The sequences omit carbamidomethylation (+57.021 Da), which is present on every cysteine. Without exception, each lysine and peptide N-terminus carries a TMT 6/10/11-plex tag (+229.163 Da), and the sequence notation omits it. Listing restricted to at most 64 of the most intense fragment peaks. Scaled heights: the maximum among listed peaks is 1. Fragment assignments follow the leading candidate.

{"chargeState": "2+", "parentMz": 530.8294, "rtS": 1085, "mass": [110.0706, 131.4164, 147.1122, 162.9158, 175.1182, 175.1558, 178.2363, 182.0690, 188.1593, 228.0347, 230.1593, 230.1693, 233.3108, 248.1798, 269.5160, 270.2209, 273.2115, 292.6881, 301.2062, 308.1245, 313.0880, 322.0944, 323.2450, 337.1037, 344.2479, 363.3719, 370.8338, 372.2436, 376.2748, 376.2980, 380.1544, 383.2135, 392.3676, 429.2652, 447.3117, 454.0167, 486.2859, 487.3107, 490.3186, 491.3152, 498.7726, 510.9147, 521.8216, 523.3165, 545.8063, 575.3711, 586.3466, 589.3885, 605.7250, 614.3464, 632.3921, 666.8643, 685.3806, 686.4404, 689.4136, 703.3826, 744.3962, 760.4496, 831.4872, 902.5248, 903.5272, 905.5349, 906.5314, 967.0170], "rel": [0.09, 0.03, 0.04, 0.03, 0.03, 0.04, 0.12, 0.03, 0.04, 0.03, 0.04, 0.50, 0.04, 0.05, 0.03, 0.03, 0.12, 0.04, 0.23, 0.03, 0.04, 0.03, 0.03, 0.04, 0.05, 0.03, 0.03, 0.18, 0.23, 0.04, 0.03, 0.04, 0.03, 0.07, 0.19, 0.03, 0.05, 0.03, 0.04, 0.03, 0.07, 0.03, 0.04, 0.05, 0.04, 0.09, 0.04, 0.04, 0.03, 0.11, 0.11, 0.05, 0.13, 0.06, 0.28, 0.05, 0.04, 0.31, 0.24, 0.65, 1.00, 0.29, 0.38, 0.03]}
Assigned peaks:
- y1, 376.2748
- y4, 575.3711
- y5, 689.4136
- y6, 760.4496
- b1, 301.2062
- b2, 372.2436
- b3, 486.2859
- b6, 685.3806
- y3-17, 487.3107
- a1, 273.2115
- a2, 344.2479
- parent-18^2, 521.8216
- cleaved tag, 230.1693
Peptide: AANAAGK [low, 45%]; else AANAGAK [very low, 30%]; else anything else [very low, 25%]

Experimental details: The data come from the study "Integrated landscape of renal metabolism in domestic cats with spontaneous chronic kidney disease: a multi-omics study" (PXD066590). This one is from Felis catus. Experimental condition: material: kidney medulla. The sample was digested using trypsin. The spectra were recorded on Orbitrap Fusion Lumos.